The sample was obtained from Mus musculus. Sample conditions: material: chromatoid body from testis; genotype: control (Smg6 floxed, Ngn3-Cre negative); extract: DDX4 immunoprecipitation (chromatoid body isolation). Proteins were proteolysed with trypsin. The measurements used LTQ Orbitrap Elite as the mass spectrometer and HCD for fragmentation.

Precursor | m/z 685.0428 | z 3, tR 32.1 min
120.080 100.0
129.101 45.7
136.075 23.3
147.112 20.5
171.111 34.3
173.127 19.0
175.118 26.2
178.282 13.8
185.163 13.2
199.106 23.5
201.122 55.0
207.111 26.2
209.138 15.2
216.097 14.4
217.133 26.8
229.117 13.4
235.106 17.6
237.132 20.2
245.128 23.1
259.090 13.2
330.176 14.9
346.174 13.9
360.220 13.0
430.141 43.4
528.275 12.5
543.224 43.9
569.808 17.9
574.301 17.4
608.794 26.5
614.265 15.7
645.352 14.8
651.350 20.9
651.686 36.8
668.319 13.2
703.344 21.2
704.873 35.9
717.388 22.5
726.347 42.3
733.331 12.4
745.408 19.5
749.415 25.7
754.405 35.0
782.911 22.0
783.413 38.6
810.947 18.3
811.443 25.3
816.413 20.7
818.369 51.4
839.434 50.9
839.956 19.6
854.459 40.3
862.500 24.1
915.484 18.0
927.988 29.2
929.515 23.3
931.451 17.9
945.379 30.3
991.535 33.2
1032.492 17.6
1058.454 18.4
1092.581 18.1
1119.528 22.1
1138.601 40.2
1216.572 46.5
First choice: TPFSLVGNVFELNFKNVK
Probability: 0.99
Alternative assignments: n/a
PTMs: none | Chemical formula: C97H149N23O26 | Error: +1.1 ppm | Share of listed intensity explained: 43% | Bonds covered: 13 of 17 | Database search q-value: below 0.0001 | Order not fixed by the main ion series: G7-N8, N13-K15, N16-V17
Assigned peaks:
m/z 120.08: Imm-F
m/z 129.10: y1-H2O
m/z 147.11: y1
m/z 171.11: a2
m/z 199.11: b2
m/z 346.17: b3
m/z 360.22: y3
m/z 528.28: b5-H2O
m/z 569.81: y9++
m/z 645.35: b6
m/z 651.35: y17+++
m/z 651.69: y17+++ isotope
m/z 704.87: y12++
m/z 745.41: y13-H2O++
m/z 749.42: y6
m/z 754.41: y13++
m/z 810.95: y14++
m/z 811.44: y14++ isotope
m/z 816.41: b8
m/z 854.46: y15++
m/z 862.50: y7
m/z 915.48: b9
m/z 927.99: y16++
m/z 991.54: y8
m/z 1138.60: y9